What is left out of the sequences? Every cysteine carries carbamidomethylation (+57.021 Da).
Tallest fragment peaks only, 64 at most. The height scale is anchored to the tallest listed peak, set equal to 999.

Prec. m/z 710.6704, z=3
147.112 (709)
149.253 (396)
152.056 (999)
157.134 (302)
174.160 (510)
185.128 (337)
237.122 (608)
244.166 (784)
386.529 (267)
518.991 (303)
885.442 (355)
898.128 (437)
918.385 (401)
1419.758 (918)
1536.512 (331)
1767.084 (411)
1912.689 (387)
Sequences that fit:
#1 LAALSVASNADAQWDDEEPK	low
Explained peaks: y1 = 147.112, a2 = 157.134, b2 = 185.128, y2 = 244.166, y7 = 918.385

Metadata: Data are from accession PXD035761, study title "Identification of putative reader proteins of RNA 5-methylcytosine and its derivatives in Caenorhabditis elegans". Sample origin: Caenorhabditis elegans. Sample details: material: whole worm lysate, RNA bait pulldown; time: gravid adult; medium: NGM plates with E. coli HB101. Peptides were produced with trypsin as the protease. Instrument of acquisition: Q Exactive. Note that fragments of known charge are reported as if singly charged.